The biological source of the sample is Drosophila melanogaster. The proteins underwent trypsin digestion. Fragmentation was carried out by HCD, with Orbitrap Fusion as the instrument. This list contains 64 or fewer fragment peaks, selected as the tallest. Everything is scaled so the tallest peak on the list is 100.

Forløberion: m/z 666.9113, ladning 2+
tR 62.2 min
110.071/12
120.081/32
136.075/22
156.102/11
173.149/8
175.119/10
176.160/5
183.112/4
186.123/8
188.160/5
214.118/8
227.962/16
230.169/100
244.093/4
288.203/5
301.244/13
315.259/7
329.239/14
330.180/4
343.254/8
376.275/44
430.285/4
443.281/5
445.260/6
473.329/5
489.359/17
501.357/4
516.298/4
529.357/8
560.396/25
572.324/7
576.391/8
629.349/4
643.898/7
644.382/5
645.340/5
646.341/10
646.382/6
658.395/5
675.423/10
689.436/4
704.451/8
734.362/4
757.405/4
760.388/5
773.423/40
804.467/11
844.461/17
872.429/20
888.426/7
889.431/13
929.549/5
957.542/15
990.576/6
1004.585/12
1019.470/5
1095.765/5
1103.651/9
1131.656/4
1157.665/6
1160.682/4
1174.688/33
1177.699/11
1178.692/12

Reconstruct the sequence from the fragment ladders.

A neutral mass of 1331.808 Da follows from the precursor at m/z 666.9113 with charge 2+.

Beginning at water plus a proton (19.018), read the y ions from the C-terminus:
y1 376.275: +357.257 = K(+229.16)
y2 489.359: +113.084 = L/I
y3 560.396: +71.037 = A
y4 689.436: +129.040 = E
y5 804.467: +115.031 = D
y7 990.576: +186.109 = a gap that could be S + V
The last y ion falls 342.24 short of MH+, which corresponds to L/I with the terminal +229.16

b series, N-terminal end first, starting from the mass of a proton (1.007):
b1 343.254: +342.247 = L/I with the terminal +229.16
b2 430.285: +87.031 = S
b3 529.357: +99.072 = V
b4 644.382: +115.025 = D
b5 773.423: +129.041 = E
b6 844.461: +71.038 = A
b7 957.542: +113.081 = L/I
From the final b ion to the whole peptide (MH+ minus water): 357.26 = K(+229.16)

The peptide in the match is [TMT6plex]-ISVDEALK[TMT6plex], at 1331.807 Da by calculation. The ladders do not distinguish L from I.

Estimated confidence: 99%
Ions assigned: y1 at 376.28; y2 at 489.36; y3 at 560.40; y4 at 689.44; y5 at 804.47; y7 at 990.58; b1 at 343.25; b2 at 430.29; b3 at 529.36; b4 at 644.38; b5 at 773.42; b6 at 844.46; b7 at 957.54; a1 at 315.26; a3 at 501.36; a7 at 929.55; p-NH3(2+) at 658.40; cleaved tag at 230.17